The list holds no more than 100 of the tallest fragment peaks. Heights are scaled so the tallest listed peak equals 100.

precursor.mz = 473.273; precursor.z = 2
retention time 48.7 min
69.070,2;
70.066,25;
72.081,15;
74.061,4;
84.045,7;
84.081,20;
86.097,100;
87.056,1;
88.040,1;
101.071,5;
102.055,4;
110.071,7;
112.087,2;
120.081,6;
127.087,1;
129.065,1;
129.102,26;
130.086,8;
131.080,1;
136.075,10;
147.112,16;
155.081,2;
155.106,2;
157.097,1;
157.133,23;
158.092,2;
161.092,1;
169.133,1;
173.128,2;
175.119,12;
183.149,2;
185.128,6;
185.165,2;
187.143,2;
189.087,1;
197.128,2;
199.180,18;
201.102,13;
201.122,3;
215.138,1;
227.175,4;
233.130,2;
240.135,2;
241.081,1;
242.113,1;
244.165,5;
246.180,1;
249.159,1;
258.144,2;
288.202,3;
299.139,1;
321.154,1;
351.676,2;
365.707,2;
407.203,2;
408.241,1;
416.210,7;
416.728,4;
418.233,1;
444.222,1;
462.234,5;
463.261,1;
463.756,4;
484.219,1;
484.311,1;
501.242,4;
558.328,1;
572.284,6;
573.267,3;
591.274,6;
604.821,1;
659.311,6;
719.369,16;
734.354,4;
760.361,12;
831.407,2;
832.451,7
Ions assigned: 86.10 immonium L/I, 129.10 y1-H2O, 84.08 immonium K-NH3, 199.18 a2, 147.11 y1, 719.37 y5, 130.09 y1-NH3, 84.05 immonium E-H2O, 832.45 y6, 591.27 y4, 462.23 y3, 102.06 immonium E, 416.73 y6++, 227.18 b2, 573.27 y4-H2O, 258.14 y2-H2O, 351.68 y5-NH3++, 444.22 y3-H2O, 484.31 b4
Leading candidate: LLKEWEK - firm, 99%
PTMs: none | Elemental formula: C45H72N10O12 | Theoretical neutral mass: 944.5331 Da | Matched intensity: 52% | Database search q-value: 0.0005 | Organism: Mus musculus | Neutral mass: 944.531 Da

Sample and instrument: Taxon: Mus musculus. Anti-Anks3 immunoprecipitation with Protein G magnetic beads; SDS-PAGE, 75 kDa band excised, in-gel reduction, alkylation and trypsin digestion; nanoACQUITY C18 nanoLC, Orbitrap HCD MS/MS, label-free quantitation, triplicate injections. Sample details: strain: Pkd1 flox/flox; Pax8rtTA; TetOCre; material: primary kidney cell culture; extract: anti-Anks3 immunoprecipitate, 75 kDa gel band. Proteins were subjected to digestion with trypsin. Instrument of acquisition: Q Exactive Plus.